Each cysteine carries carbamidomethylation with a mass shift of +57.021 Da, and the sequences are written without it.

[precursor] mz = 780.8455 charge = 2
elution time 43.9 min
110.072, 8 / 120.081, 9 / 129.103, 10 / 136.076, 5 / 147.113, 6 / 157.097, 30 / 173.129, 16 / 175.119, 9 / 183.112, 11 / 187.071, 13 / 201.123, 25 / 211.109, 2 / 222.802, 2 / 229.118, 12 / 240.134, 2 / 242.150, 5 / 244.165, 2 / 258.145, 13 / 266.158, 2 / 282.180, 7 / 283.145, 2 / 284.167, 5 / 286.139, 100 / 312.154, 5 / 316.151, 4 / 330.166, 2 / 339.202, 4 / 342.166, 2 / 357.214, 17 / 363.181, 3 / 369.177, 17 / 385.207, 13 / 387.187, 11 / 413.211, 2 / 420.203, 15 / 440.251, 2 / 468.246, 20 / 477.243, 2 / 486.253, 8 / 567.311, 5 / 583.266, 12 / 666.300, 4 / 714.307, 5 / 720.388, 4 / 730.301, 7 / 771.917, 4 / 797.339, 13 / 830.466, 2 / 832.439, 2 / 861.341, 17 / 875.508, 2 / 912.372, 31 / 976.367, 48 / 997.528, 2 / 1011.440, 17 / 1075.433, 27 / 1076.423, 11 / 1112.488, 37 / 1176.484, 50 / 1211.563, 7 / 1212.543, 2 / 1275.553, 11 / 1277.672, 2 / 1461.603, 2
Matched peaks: a2 129.10; imm Y 136.08; b2 157.10; internal VT-CO 173.13; y1 175.12; internal VT-H2O 183.11; internal GE 187.07; internal VT 201.12; internal EV-H2O 211.11; internal EV 229.12; a3 258.15; b3 286.14; internal EVT-H2O 312.15; internal TVD 316.15; internal EVT 330.17; a4 357.21; y3 363.18; b4 385.21; internal GEVT 387.19; y4 420.20; b5-H2O 468.25; b5 486.25; b6-H2O 567.31; y5 583.27; y6 714.31; y7-CH4SO 797.34; y7 861.34; y8-CH4SO 912.37; y8 976.37; y9-CH4SO 1011.44; y9 1075.43; y10-CH4SO 1112.49; y10 1176.48; y11 1275.55; y13 1461.60
Interpretation: VGEVTVDM(+15.99)MYGGMR (toss-up, 50%); else VGEVTVDMM(+15.99)YGGMR (toss-up, 50%)
The fragments leave the site open.
Neutral mass: 1559.676 Da

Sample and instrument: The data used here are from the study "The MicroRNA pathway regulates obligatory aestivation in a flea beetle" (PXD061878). Organism: Psylliodes chrysocephalus. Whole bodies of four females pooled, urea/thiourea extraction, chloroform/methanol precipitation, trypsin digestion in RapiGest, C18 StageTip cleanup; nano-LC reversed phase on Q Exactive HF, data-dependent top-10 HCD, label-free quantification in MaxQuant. Recorded for this sample: material: whole body, adult females (pool of 4). Proteolysis was carried out with trypsin. The data were collected using HCD fragmentation.